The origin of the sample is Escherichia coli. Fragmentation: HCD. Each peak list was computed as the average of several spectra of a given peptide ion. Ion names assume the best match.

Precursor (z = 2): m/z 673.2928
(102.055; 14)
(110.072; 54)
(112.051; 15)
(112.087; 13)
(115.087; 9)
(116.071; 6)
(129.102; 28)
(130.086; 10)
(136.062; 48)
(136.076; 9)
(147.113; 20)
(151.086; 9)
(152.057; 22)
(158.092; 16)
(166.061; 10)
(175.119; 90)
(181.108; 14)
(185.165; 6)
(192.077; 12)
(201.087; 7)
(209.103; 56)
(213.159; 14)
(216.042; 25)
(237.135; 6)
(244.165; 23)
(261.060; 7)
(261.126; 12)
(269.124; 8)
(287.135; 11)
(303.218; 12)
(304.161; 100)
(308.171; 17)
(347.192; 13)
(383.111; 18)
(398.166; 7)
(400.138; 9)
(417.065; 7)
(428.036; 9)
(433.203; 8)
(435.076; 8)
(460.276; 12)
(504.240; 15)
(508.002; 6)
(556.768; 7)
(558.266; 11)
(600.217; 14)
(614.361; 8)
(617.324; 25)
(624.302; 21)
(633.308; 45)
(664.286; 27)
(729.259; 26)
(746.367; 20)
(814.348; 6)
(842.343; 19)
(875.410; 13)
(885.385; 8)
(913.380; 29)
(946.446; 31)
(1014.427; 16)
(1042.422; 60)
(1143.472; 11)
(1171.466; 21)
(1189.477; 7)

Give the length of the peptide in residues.
Peptide length = 10 residues.

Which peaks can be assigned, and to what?
102.055 = imm. E, 112.087 = imm. R-NH3, 136.076 = imm. Y, 158.092 = y1-NH3, 175.119 = y1, 201.087 = AE internal, 216.042 = a1, 287.135 = y2-NH3, 304.161 = y2, 383.111 = b2-NH3, 400.138 = b2, 433.203 = y3, 504.240 = y4, 600.217 = b4, 617.324 = y5, 624.302 = precursor-H3PO4++, 664.286 = precursor-H2O++, 729.259 = b5, 746.367 = y6, 814.348 = a6, 842.343 = b6, 875.410 = y7, 885.385 = a7, 913.380 = b7, 946.446 = y8, 1014.427 = a8, 1042.422 = b8, 1143.472 = a9, 1171.466 = b9

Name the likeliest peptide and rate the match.
Y(+79.97)RAEELAEER (prob. 0.99)

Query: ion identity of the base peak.
Identity of m/z 304.161: y2 - the last 2 residues (ER), charge 1+.

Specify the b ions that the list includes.
b2, b4, b5, b6, b7, b8 and b9.

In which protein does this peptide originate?
ATP-dependent protease ATPase subunit HslU (hslU, P0A6H5), residues 121 to 130.